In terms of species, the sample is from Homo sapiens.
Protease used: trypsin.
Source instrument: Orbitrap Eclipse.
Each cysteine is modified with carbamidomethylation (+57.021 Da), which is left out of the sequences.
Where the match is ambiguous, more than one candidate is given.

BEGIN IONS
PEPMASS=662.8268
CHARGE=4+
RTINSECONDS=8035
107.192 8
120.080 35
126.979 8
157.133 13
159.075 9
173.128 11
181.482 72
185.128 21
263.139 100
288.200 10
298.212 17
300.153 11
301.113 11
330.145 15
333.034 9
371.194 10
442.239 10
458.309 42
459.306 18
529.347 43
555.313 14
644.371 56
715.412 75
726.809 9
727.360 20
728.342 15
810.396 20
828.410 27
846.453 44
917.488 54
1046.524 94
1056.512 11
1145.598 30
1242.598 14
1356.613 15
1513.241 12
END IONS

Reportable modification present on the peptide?
None to report.

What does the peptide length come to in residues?
26 residues long.

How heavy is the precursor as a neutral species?
The m/z less the proton mass (1.00728), all multiplied by 4, is 2647.278 Da.

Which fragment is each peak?
120.08	imm F
157.13	a2
185.13	b2
288.20	y2
298.21	b3
300.15	int. LAD
301.11	int. DAN
371.19	int. ALAD
458.31	y4
529.35	y5
555.31	b6
644.37	y6
715.41	y7
727.36	b8
810.40	b9-H2O
828.41	b9
846.45	y8
917.49	y9
1046.52	y10
1056.51	b11
1145.60	y11
1242.60	b13
1356.61	b14

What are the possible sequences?
LALADAGDTVEDANFVEAMADAGILR - high